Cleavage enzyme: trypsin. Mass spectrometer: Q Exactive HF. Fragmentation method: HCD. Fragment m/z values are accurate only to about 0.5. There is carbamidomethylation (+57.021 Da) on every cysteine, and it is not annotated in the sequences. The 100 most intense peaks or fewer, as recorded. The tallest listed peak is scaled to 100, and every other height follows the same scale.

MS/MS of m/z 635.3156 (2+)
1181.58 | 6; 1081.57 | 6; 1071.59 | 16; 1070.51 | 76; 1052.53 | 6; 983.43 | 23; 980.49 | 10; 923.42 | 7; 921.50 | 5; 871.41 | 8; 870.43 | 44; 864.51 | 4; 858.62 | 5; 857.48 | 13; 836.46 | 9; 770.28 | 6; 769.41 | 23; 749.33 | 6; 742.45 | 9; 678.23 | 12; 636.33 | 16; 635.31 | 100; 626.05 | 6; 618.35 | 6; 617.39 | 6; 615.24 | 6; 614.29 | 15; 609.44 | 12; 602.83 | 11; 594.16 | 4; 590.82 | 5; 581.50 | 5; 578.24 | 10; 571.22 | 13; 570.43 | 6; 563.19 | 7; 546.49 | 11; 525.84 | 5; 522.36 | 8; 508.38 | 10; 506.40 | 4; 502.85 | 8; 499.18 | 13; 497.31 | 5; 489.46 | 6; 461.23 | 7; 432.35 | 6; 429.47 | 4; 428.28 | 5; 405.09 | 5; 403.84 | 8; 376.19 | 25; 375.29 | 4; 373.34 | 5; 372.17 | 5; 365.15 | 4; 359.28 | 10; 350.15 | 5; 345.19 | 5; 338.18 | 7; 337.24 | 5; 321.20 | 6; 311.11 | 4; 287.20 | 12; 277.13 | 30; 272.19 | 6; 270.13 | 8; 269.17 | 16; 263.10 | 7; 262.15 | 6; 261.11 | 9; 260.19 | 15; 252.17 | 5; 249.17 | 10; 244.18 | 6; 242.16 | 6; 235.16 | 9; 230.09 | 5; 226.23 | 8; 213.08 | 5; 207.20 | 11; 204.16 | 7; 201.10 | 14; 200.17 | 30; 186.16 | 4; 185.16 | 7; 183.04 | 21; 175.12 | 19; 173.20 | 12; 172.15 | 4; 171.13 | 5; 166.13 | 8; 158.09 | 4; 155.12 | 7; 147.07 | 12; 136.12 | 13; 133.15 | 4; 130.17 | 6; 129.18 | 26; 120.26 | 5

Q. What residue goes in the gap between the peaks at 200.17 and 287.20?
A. The gap equals 87.03 and corresponds to serine (S), which has a residue mass of 87.03.

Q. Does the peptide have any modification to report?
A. No, nothing to report.

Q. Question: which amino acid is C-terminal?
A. R (arginine).

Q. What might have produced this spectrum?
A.
1) AQSLTCTGLYR (0.99)

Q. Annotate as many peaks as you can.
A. {"136.12": "immonium Y", "158.09": "y1-17", "175.12": "y1", "183.04": "b2-17", "200.17": "b2", "269.17": "b3-18", "287.20": "b3", "321.20": "y2-17", "338.18": "y2", "372.17": "a4", "376.19": "y6-18(2+)", "508.38": "y4", "609.44": "y5", "769.41": "y6", "770.28": "y6+i", "870.43": "y7", "871.41": "y7+i", "983.43": "y8", "1052.53": "y9-18", "1070.51": "y9", "1071.59": "y9+i", "1181.58": "y10-17"}

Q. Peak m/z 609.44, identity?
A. The ion y5 gives the peak at m/z 609.44; it corresponds to the last 5 residues (TGLYR), charge 1+.

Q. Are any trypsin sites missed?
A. No missed sites.

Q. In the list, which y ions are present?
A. y1, y2, y4, y5, y6, y7, y8 and y9.

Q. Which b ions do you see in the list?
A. b2 and b3.